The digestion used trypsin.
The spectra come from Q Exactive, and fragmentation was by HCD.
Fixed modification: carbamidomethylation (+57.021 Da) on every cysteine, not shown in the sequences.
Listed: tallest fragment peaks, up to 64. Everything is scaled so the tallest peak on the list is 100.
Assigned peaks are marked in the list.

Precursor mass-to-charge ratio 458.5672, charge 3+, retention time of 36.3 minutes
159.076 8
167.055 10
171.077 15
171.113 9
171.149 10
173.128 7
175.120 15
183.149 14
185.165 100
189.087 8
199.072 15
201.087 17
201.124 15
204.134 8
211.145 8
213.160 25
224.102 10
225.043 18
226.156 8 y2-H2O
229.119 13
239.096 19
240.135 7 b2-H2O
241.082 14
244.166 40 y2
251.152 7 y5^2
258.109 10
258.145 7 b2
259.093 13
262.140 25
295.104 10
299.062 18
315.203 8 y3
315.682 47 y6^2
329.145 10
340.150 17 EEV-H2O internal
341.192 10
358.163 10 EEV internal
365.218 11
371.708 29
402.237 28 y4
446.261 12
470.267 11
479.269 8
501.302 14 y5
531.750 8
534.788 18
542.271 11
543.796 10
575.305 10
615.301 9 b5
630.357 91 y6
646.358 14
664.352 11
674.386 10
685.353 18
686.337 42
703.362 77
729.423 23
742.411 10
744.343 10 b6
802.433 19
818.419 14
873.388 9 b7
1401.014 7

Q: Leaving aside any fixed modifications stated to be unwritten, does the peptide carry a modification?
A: No modification to report.

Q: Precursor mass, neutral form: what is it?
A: That works out to 1372.680 Da: (m/z − 1.00728) × 3.

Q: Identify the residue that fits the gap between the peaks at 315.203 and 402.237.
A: The gap comes to 87.034. The residue that fits is serine (S), residue mass 87.032.

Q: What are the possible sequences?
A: KEEVEEEVSAPK
Confidence: good
Lower-ranked matches: none found

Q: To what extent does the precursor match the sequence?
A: By calculation the m/z is 458.5647, which means an error of +5.5 ppm.